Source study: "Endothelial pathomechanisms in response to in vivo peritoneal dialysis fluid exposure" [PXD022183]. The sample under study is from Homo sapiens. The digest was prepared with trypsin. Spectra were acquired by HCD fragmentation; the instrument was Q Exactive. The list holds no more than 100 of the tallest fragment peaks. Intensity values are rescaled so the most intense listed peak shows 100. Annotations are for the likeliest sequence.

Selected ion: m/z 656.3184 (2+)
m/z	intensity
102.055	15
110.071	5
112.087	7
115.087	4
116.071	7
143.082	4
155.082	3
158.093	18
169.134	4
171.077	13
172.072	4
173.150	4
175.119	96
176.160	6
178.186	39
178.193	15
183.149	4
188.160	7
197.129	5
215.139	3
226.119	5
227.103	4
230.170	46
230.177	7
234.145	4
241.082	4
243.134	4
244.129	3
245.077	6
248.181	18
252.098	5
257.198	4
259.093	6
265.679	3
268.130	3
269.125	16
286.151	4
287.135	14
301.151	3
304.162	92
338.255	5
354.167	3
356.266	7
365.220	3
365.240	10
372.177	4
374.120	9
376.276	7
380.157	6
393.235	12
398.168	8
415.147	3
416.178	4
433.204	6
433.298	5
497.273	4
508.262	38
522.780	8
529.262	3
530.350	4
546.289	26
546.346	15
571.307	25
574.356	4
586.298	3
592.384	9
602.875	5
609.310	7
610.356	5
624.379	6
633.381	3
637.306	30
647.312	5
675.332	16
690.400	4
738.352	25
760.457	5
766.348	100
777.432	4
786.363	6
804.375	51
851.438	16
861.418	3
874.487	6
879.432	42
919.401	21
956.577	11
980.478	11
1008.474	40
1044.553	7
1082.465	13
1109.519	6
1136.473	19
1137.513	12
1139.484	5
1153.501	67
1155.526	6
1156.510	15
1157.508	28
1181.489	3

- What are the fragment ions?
  y1 175.119, y2 304.162, y3 433.204, y4 546.289, y5 675.332, y6 804.375, y7 919.401, b1 393.235, b2 508.262, b3 637.306, b4 766.348, b5 879.432, b6 1008.474, b7 1137.513, y1-NH3 158.093, y2-H2O 286.151, y2-NH3 287.135, y3-NH3 416.178, y4-NH3 529.262, y6-H2O 786.363, b5-H2O 861.418, a1 365.240, a3 609.310, a4 738.352, a5 851.438, a6 980.478, a7 1109.519, precursor-H2O++ 647.312, int EL-CO 215.139, int EE-H2O 241.082, int EL 243.134, int DE 245.077, int EE 259.093, int EEL-H2O 354.167, int EEL 372.177, int DEE 374.120, imm. E 102.055, imm. R-NH3 112.087, tag ion 230.170

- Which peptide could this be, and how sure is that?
  [+229.1629]-YDEELEER (prob. 0.99)

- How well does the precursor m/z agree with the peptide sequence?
  The calculated m/z is 656.3169, so the error is +2.2 ppm.